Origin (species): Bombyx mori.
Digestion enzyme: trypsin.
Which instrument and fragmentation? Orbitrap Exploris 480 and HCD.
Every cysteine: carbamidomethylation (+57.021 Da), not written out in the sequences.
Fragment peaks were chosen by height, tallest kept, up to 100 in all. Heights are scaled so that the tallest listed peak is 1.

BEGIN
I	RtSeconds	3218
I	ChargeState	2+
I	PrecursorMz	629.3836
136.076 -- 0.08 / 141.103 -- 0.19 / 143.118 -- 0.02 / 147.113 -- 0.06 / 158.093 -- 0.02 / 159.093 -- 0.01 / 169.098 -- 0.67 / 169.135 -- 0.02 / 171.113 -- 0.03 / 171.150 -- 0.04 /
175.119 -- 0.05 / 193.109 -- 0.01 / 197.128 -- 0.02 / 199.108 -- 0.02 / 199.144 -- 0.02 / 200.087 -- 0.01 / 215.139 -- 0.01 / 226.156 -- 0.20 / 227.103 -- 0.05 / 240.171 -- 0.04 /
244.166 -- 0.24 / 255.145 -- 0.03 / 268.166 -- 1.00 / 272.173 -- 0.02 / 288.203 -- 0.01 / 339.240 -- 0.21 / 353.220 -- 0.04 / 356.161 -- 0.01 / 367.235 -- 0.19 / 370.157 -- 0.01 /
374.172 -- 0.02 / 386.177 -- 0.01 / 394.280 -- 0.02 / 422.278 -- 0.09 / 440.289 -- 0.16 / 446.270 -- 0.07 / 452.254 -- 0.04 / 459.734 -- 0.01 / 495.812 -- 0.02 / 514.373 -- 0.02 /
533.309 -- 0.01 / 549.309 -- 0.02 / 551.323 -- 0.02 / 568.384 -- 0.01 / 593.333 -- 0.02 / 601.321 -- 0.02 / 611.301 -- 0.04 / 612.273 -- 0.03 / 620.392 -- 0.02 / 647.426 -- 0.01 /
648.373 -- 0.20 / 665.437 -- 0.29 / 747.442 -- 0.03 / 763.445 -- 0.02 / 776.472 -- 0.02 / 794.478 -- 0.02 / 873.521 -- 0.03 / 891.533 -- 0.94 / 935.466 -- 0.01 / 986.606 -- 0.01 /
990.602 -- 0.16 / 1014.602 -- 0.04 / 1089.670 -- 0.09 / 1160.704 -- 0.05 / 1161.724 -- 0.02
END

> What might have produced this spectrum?
PAVVPEPKPVPK
Chance of being right: 0.99

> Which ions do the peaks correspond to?
| m/z | ion |
|---|---|
| 147.113 | y1 |
| 244.166 | y2 |
| 440.289 | y4 |
| 568.384 | y5 |
| 665.437 | y6 |
| 794.478 | y7 |
| 891.533 | y8 |
| 446.270 | y8^2+ |
| 990.602 | y9 |
| 1089.670 | y10 |
| 1160.704 | y11 |
| 169.098 | b2 |
| 268.166 | b3 |
| 367.235 | b4 |
| 593.333 | b6 |
| 1014.602 | b10 |
| 226.156 | y2-H2O |
| 422.278 | y4-H2O |
| 776.472 | y7-H2O |
| 873.521 | y8-H2O |
| 141.103 | a2 |
| 240.171 | a3 |
| 339.240 | a4 |
| 986.606 | a10 |
| 143.118 | internal AV-CO |
| 169.135 | internal VP-CO |
| 171.113 | internal AV |
| 171.150 | internal VV-CO |
| 197.128 | internal VP |
| 199.108 | internal PE-CO |
| 199.144 | internal VV |
| 227.103 | internal PE |
| 452.254 | internal PEPK |
| 549.309 | internal PEPKP |
| 648.373 | internal PEPKPV |

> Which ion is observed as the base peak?
m/z 268.166 = b3; the first 3 residues (PAV), charge 1+.

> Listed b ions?
b2, b3, b4, b6 and b10.